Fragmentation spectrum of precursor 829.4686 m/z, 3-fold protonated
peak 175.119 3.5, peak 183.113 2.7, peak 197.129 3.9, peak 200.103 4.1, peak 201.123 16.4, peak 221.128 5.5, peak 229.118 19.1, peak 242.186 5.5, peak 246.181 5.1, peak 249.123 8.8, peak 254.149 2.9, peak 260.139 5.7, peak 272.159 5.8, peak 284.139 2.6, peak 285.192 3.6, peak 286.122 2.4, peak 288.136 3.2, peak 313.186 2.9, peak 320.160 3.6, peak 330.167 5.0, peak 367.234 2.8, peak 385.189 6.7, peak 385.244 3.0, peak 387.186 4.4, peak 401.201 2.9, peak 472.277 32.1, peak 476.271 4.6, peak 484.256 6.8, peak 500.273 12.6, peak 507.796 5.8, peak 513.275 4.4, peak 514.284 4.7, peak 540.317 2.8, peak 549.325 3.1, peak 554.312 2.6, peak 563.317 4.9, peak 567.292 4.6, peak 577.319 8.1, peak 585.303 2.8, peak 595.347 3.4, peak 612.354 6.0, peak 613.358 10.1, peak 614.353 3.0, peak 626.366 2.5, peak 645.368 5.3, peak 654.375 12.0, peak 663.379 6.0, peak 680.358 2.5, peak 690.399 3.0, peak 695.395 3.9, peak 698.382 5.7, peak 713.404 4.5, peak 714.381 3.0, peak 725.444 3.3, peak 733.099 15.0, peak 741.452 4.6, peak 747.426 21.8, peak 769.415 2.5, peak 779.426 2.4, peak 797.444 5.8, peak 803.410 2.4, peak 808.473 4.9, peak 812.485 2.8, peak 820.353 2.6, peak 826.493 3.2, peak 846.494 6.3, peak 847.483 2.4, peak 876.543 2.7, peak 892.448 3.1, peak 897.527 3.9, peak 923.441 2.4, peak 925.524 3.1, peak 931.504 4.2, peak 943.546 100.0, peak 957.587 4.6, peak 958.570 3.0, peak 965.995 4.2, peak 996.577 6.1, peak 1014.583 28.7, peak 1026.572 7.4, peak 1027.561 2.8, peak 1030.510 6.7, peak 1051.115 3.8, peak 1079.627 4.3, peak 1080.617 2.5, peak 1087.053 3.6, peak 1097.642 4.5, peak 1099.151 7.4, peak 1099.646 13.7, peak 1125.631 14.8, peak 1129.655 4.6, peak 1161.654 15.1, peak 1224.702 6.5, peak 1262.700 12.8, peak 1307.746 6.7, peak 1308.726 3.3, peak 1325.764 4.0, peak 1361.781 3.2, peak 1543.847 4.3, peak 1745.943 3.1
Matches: {"VETGILKPGMVVTFAPVGLTTEVK": "99%"}
Mods: none | Elemental formula: C114H192N26O33S | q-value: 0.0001 | From protein: Elongation factor 1-alpha (PSYICH_LOCUS10810, A0A9P0CXA2) | Species: Psylliodes chrysocephalus | Neutral mass: 2485.384 Da | Residues whose order the peaks leave open: V1-E2, P8-M10, T21-E22, V23-K24
Annotation:
943.55,y9+
472.28,y9++
1014.58,y10+
747.43,y7+
229.12,b2+
201.12,a2+
1161.65,y11+
1125.63,b11+
1262.70,y12+
500.27,b5+
654.38,b13-H2O++
613.36,b6+
249.12,internal TF
577.32,y5+
1026.57,b10+
484.26,internal PGMVV
1307.75,b13-H2O+
385.19,internal PGMV
1224.70,b12+
846.49,y8+
996.58,y10-H2O+
663.38,b13++
272.16,internal TGI
507.80,y10++
242.19,internal LK
221.13,internal TF-CO
246.18,y2+
330.17,b3+
563.32,b11++
1129.66,y22++
741.45,b7+
476.27,y4+
1097.64,a11+
387.19,b4+
1543.85,b15+
1325.76,b13+
197.13,internal PV
320.16,internal TFA
595.35,b6-H2O+
1308.73,b13-NH3+
1361.78,y13+
288.14,internal GMV
1745.94,y17+
385.24,internal TGIL
690.40,y6+
401.20,internal ETGI
254.15,internal PVG
585.30,internal PGMVVT
367.23,internal PVGL
554.31,b11-H2O++
286.12,internal PGM

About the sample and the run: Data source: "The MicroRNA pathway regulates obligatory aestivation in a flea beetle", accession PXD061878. Taxon: Psylliodes chrysocephalus. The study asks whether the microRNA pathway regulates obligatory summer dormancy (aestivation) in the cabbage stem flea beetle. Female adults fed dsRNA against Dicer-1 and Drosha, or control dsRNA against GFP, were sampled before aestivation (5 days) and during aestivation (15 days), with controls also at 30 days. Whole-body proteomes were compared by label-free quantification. The protease used was trypsin. Which instrument and fragmentation? Q Exactive and HCD.